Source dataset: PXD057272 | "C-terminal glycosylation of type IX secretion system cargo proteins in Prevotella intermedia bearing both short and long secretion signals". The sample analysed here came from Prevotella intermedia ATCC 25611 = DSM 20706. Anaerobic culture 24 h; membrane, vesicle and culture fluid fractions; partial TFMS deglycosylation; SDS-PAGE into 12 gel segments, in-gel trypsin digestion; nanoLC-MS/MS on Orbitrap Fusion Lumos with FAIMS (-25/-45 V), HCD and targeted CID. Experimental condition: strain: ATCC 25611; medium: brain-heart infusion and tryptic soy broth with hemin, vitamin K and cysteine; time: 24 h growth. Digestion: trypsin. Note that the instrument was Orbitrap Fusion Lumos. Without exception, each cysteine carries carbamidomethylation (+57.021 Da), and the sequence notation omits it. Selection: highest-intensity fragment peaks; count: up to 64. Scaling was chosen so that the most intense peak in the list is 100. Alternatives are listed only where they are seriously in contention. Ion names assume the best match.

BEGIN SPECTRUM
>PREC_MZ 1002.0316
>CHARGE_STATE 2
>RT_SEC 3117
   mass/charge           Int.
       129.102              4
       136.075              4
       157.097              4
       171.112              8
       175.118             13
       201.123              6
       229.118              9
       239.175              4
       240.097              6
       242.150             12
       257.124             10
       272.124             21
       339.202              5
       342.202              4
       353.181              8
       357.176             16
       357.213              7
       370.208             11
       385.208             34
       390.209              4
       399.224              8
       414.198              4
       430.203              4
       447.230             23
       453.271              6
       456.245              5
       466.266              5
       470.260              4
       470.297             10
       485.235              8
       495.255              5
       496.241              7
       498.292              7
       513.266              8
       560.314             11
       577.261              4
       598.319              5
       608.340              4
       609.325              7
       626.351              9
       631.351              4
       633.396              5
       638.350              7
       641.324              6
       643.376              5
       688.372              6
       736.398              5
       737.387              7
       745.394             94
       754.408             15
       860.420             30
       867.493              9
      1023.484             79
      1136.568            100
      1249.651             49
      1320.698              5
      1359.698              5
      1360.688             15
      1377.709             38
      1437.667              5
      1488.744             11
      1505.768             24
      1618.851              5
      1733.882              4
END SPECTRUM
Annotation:
  1136.568 y(11)
  745.394 y(8)
  1023.484 y(10)
  1249.651 y(12)
  1377.709 y(13)
  385.208 b(4)
  860.420 y(9)
  1505.768 y(14)
  447.230 y(4)
  272.124 int. GVD
  357.176 int. DLQ
  1360.688 y(13)-NH3
  754.408 b(7)
  175.118 y(1)
  242.150 int. LQ
  1488.744 y(14)-NH3
  560.314 y(5)
  370.208 int. LQQ
  257.124 int. QQ
  470.297 a(5)
  626.351 b(6)
  867.493 b(8)
  229.118 int. DL
  171.112 b(2)
  485.235 int. DLQQ
  498.292 b(5)
  357.213 a(4)
  609.325 b(6)-NH3
  737.387 b(7)-NH3
  201.123 int. DL-CO
  688.372 y(7)
  736.398 b(7)-H2O
  1359.698 y(13)-H2O
  1618.851 y(15)
  456.245 int. VDLQ
  631.351 y(6)
  129.102 int. GV-CO
  1733.882 y(16)
  608.340 b(6)-H2O
  430.203 y(4)-NH3
  390.209 y(3)
  157.097 int. GV
  136.075 Y immonium
Assignment: IGVDLQQIIYDGGAIGSQR (99%)
Elemental formula: C87H143N25O29; Theoretical neutral mass: 2002.0484 Da; Intensity explained: 87%; Observed mass: 2002.049 Da